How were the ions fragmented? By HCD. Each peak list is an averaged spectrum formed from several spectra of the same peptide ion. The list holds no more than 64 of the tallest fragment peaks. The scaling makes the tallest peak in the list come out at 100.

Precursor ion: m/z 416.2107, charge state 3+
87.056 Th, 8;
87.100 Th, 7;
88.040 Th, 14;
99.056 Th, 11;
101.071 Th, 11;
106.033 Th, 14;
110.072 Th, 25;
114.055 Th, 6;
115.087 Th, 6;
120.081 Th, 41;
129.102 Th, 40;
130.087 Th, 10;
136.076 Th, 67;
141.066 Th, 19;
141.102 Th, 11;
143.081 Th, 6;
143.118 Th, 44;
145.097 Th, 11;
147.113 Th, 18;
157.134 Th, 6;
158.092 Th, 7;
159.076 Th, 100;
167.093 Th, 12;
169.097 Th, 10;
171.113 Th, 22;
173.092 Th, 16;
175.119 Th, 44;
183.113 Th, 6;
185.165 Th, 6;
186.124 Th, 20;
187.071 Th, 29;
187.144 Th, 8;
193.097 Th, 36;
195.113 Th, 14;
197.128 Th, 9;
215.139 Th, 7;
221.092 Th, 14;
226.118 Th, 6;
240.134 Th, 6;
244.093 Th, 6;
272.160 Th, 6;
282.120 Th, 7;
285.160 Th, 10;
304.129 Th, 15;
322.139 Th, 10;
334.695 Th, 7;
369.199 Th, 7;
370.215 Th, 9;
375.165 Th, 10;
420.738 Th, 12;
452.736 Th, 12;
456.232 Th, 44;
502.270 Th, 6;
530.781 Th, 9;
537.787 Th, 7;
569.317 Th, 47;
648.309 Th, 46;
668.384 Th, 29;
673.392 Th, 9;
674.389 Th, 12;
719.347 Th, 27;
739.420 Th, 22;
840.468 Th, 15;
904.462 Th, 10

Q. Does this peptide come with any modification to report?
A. Modified: yes (carbamidomethylation on H10).

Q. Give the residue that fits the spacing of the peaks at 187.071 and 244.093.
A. Here the gap is 57.022, a match for glycine (G) with its residue mass of 57.021.

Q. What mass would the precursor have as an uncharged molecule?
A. Result 1245.610 Da; calc: (m/z − 1.00728) × 3.

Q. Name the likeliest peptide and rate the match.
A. DAGYTAVISH[+57.0215]R
Confidence: 99%
Next best: n/a

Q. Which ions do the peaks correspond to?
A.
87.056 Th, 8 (none);
87.100 Th, 7 (none);
88.040 Th, 14 (a1);
99.056 Th, 11 (none);
101.071 Th, 11 (none);
106.033 Th, 14 (none);
110.072 Th, 25 (immonium H);
114.055 Th, 6 (none);
115.087 Th, 6 (none);
120.081 Th, 41 (none);
129.102 Th, 40 (none);
130.087 Th, 10 (none);
136.076 Th, 67 (immonium Y);
141.066 Th, 19 (none);
141.102 Th, 11 (none);
143.081 Th, 6 (none);
143.118 Th, 44 (internal AV-CO);
145.097 Th, 11 (internal TA-CO);
147.113 Th, 18 (none);
157.134 Th, 6 (none);
158.092 Th, 7 (y1-NH3);
159.076 Th, 100 (a2);
167.093 Th, 12 (none);
169.097 Th, 10 (none);
171.113 Th, 22 (internal AV);
173.092 Th, 16 (internal TA);
175.119 Th, 44 (y1);
183.113 Th, 6 (none);
185.165 Th, 6 (none);
186.124 Th, 20 (none);
187.071 Th, 29 (b2);
187.144 Th, 8 (none);
193.097 Th, 36 (internal GY-CO);
195.113 Th, 14 (none);
197.128 Th, 9 (none);
215.139 Th, 7 (none);
221.092 Th, 14 (internal GY);
226.118 Th, 6 (none);
240.134 Th, 6 (none);
244.093 Th, 6 (b3);
272.160 Th, 6 (internal TAV);
282.120 Th, 7 (internal SH[+57.0215]);
285.160 Th, 10 (y4++);
304.129 Th, 15 (internal GYT-H2O);
322.139 Th, 10 (internal GYT);
334.695 Th, 7 (y5++);
369.199 Th, 7 (y2);
370.215 Th, 9 (y6++);
375.165 Th, 10 (none);
420.738 Th, 12 (y7++);
452.736 Th, 12 (none);
456.232 Th, 44 (y3);
502.270 Th, 6 (y8++);
530.781 Th, 9 (y9++);
537.787 Th, 7 (none);
569.317 Th, 47 (y4);
648.309 Th, 46 (none);
668.384 Th, 29 (y5);
673.392 Th, 9 (none);
674.389 Th, 12 (none);
719.347 Th, 27 (none);
739.420 Th, 22 (y6);
840.468 Th, 15 (y7);
904.462 Th, 10 (none)

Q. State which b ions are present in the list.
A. b2 and b3.